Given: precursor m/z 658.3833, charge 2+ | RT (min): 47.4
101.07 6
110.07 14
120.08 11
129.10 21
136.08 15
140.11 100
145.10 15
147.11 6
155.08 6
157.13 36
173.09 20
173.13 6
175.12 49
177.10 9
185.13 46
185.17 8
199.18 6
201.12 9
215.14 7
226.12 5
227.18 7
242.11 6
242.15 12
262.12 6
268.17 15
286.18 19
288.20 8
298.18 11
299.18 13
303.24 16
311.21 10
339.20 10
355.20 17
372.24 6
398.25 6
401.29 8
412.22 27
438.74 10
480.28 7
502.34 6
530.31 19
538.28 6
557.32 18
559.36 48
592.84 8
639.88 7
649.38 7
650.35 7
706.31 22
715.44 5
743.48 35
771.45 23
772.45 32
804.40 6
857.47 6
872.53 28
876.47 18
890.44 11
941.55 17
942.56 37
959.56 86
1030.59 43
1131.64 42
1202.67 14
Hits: {"IATASEK[Propionyl]GTLIR": "fairly confident, 90%"}
Calculated mass: 1314.7507 Da
Mass error: +1.0 ppm
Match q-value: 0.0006
From protein: WD repeat domain phosphoinositide-interacting protein 3 (WDR45B, Q5MNZ6)
Protein positions: 200-211
Organism: Homo sapiens
Labelled peaks: y8 959.56, y1 175.12, y5 559.36, b2 185.13, y9 1030.59, y10 1131.64, a2 157.13, y6 743.48, y7 872.53, internal AT 173.09, b3 286.18, y10-H2O++ 557.32, y8-H2O 941.55, internal AT-CO 145.10, b3-H2O 268.17, y11 1202.67, internal K[Propionyl]G 242.15, b4-H2O 339.20, y2 288.20, y3 401.29, y11-H2O++ 592.84, internal TL 215.14, internal LI 227.18, p-H2O++ 649.38, y8++ 480.28, internal LI-CO 199.18, y4 502.34, internal AT-H2O 155.08, y6++ 372.24

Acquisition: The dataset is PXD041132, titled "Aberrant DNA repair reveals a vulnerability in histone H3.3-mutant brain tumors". Species of origin: Homo sapiens. Sample conditions: strain: U2OS; material: cells (histone gel bands from total extract). Enzymatic digestion was performed using trypsin. Instrument and fragmentation method: Q Exactive HF, HCD.